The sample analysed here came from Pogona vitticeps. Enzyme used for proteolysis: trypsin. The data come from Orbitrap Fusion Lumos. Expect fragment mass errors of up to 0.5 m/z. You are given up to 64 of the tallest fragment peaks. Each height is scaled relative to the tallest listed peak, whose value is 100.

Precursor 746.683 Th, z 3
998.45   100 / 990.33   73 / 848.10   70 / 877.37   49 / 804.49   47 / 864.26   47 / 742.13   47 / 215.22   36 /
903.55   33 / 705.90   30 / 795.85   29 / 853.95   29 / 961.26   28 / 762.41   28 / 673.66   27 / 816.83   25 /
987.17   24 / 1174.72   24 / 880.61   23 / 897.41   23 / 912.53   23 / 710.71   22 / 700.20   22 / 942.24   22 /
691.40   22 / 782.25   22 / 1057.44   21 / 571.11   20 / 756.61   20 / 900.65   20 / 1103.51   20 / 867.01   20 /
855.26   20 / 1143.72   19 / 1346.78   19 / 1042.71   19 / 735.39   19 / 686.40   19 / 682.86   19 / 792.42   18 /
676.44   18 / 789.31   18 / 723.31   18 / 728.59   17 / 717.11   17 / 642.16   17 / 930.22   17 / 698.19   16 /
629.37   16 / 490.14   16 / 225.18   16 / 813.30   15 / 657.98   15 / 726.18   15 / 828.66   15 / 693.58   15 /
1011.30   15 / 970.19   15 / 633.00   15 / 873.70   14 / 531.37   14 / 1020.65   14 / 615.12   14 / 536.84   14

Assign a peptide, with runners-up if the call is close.
ELGDESNFGDALLDAGEAMKR
Confidence: 0.99

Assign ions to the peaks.
998.45 -> y19++ | 990.33 -> y9 | 848.10 -> y16++ | 877.37 -> y8 | 804.49 -> y15++ | 215.22 -> a2 | 762.41 -> y7 | 1174.72 -> y11 | 912.53 -> y17++ | 691.40 -> y6 | 1103.51 -> y10 | 1346.78 -> y13 | 225.18 -> b2-H2O | 970.19 -> y18++ | 536.84 -> y15+++